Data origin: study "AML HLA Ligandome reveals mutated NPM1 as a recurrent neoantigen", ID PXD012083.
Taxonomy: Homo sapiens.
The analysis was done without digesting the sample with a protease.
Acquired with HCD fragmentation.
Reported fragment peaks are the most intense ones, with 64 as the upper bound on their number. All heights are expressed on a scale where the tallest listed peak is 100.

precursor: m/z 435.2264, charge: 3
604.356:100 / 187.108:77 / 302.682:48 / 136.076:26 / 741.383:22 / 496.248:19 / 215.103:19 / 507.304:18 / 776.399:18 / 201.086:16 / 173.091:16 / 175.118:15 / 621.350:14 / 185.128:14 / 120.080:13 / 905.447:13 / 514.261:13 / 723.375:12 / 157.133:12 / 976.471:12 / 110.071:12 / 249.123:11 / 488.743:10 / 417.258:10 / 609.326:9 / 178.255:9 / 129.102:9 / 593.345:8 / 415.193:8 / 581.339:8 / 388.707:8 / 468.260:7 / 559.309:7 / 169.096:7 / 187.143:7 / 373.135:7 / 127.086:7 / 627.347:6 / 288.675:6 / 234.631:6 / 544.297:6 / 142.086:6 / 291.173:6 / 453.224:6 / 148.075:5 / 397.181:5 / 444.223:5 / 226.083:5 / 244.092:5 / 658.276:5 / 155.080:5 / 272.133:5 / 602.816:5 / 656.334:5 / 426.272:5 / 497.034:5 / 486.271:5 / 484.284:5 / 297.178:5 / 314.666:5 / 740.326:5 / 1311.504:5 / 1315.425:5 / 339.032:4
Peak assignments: y1 = 175.118, y4 = 507.304, y5 = 604.356, y5++ = 302.682, y7 = 776.399, y7++ = 388.707, y8 = 905.447, y8++ = 453.224, y9++ = 488.743, b2 = 215.103, y8-H2O++ = 444.223, a2 = 187.108, PG-CO internal = 127.086, PG internal = 155.080, IA-CO internal = 157.133, AE-CO internal = 173.091, IA internal = 185.128, AE internal = 201.086, AEGD internal = 373.135, imm(F) = 120.080
Putative peptide: DVIAEGDPGFKR
Conf.: 99%
Modified residues: none | Formula: C57H90N16O19 | Calculated mass: 1302.6568 Da | Mass error: +0.4 ppm | Backbone bonds with an ion: 7 of 11 | From protein: Protein FAM114A2 (FAM114A2, Q9NRY5) | Location: 186-197 | Organism: Homo sapiens | Stretches of unproven order: D1-V2, G6-D7, G9-K11